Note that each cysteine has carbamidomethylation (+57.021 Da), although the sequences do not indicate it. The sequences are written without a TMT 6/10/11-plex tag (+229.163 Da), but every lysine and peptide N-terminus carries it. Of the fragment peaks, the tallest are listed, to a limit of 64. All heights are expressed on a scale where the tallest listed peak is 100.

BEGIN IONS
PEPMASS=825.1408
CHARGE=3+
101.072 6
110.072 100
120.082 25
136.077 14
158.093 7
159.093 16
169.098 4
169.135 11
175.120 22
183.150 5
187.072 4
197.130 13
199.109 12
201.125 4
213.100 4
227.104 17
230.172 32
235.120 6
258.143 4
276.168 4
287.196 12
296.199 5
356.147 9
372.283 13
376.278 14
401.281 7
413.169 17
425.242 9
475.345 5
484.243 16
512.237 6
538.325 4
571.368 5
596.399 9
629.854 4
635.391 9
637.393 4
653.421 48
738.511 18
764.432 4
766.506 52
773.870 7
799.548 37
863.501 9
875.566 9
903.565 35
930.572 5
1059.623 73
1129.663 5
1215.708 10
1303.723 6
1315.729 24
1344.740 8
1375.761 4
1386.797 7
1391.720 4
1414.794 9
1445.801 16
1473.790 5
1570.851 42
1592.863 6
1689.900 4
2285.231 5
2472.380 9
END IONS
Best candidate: GIPVGIHPEEGVPVVEIVFTR, very high
Formula: C112[13C]4H186N27[15N]O31 | Mass error: +2.5 ppm | Observed mass: 2472.401 Da
Peaks accounted for: 175.120: y1, 276.168: y2, 635.391: y5, 764.432: y6, 863.501: y7, 1059.623: y9, 1215.708: y11, 1473.790: y13, 1570.851: y14, 287.196: b1, 596.399: b4, 653.421: b5, 766.506: b6, 903.565: b7, 1129.663: b9, 629.854: b10^2, 1315.729: b11, 1414.794: b12, 158.093: y1-NH3, 1689.900: y15-H2O, 372.283: a2, 738.511: a6, 875.566: a7, 1386.797: a12, 169.135: int(PV-CO), 187.072: int(EG), 197.130: int(PV), 199.109: int(PE-CO), 227.104: int(PE), 235.120: int(HP), 296.199: int(VPV), 356.147: int(PEE), 413.169: int(PEEG), 425.242: int(PVVE), 512.237: int(PEEGV), 538.325: int(PVVEI), 637.393: int(PVVEIV), 110.072: imm. H, 120.082: imm. F, 230.172: whole tag

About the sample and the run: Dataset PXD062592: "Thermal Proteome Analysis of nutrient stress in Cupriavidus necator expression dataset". Species of origin: Cupriavidus necator H16. Conditions of this sample: strain: H16; material: cells. Cleavage enzyme: trypsin. The mass spectrometer used for acquisition was Q Exactive. Fragment m/z values are singly charged equivalents where a charge could be assigned, and as recorded otherwise.